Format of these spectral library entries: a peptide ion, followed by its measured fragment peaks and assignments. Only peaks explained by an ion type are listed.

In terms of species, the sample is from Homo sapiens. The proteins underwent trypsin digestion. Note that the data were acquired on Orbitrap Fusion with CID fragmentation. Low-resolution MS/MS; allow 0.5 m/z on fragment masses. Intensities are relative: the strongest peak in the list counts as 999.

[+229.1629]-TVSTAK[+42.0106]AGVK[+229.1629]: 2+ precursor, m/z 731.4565
331.24 211 b1
376.29 727 y1
430.30 325 b2
517.22 214 b3
532.37 645 y3
603.30 744 y4
618.40 270 b4
671.22 276 b5-18
722.38 999 prec-18^2
773.43 535 y5
844.44 446 y6
859.55 540 b6
930.51 559 b7
945.59 234 y7
1032.54 413 y8
1086.66 400 b9
1131.78 211 y9
Posterior probability: 99%

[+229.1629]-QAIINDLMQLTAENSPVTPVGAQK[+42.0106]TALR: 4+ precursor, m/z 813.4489
460.24 229 y4
541.95 788 y10^2
630.38 180 y5
758.27 186 y6
791.01 535 y15^2
855.77 867 y16^2
884.56 211 b6
886.48 413 y8
891.20 883 y17^2
936.85 999 b15^2
997.43 190 b7
1082.69 318 y10
1083.68 270 y10 isotope
1085.32 247 b18^2
Posterior probability: 99%

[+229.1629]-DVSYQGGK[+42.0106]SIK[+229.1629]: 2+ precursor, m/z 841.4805
345.21 877 b1
376.22 999 y1
377.16 292 y1 isotope
444.21 487 b2
445.18 170 b2 isotope
489.34 303 y2
531.33 610 b3
532.39 175 b3 isotope
576.30 607 y3
676.36 241 b4-18
694.29 389 b4
746.55 178 y4
803.52 347 y5
822.39 787 b5
860.54 832 y6
879.36 201 b6
936.35 198 b7
988.69 492 y7
989.66 326 y7 isotope
1106.63 335 b8
1151.73 278 y8
1193.66 223 b9
1238.76 354 y9
1306.77 189 b10
1337.78 154 y10
Posterior probability: 99%

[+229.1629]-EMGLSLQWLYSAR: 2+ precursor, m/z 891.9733
795.54 643 y6
842.48 508 b6-18
883.13 863 prec-18^2
923.56 496 y7
988.61 999 b7
1123.77 809 y9
1174.73 519 b8
1287.88 370 b9
1293.93 715 y11
1424.89 743 y12
Posterior probability: 99%

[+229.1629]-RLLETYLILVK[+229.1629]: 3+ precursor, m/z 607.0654
376.31 835 y1
421.93 122 b5^2
475.38 825 y2
489.26 181 y6^2
503.35 351 b6^2
559.95 999 b7^2
588.30 707 y3
616.44 527 b8^2
673.11 938 b9^2
701.53 274 y4
722.52 637 b10^2
Posterior probability: 99%

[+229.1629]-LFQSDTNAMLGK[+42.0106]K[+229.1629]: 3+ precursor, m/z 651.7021
273.96 22 y2^2
302.48 60 y3^2
359.03 105 y4^2
376.35 393 y1
377.53 62 y1 isotope
424.57 57 y5^2
460.00 22 y6^2
509.49 32 b7-18^2
518.48 49 b7^2
546.43 181 y2
554.09 999 b8^2
603.48 637 y3
619.42 447 b9^2
676.18 356 b10^2
704.74 215 b11^2
716.42 191 y4
717.48 64 y4 isotope
789.81 350 b12^2
847.56 50 y5
848.59 21 y5 isotope
1035.53 18 b7
1106.59 84 b8
1107.78 56 b8 isotope
1237.74 59 b9
1350.80 25 b10
1351.86 17 b10 isotope
Posterior probability: 99%